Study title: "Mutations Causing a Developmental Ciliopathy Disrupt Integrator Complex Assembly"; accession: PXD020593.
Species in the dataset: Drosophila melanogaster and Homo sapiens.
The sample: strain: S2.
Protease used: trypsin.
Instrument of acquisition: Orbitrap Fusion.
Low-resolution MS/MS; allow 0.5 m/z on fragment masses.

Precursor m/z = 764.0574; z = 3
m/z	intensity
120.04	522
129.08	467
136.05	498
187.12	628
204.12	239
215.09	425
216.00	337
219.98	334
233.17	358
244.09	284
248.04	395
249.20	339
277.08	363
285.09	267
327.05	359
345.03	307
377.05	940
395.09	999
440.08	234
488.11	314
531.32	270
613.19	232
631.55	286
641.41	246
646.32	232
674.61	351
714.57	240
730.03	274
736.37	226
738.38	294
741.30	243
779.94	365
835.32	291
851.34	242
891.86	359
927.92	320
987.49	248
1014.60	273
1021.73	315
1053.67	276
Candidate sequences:
* C(cam)SFIYYILTDYLHLANVGK (prob. 90%)
Monoisotopic mass: 2289.1504 Da
Precursor mass error: -0.0 ppm
Protein match: Eukaryotic translation initiation factor 4G1, isoform B (eIF4G1, A8DZ29)
Taxon: Drosophila melanogaster
Observed mass: 2289.150 Da
Residues the ladder does not order: C1-S2, Y5-D10, H13-L14, A15-V17, G18-K19
Peak annotations: 120.04 Imm-F | 129.08 y1-H2O | 136.05 Imm-Y | 204.12 y2 | 219.98 a2 | 248.04 b2 | 285.09 y3-H2O | 395.09 b3 | 488.11 y5 | 738.38 y7 | 851.34 y8 | 891.86 y15++ | 1014.60 y9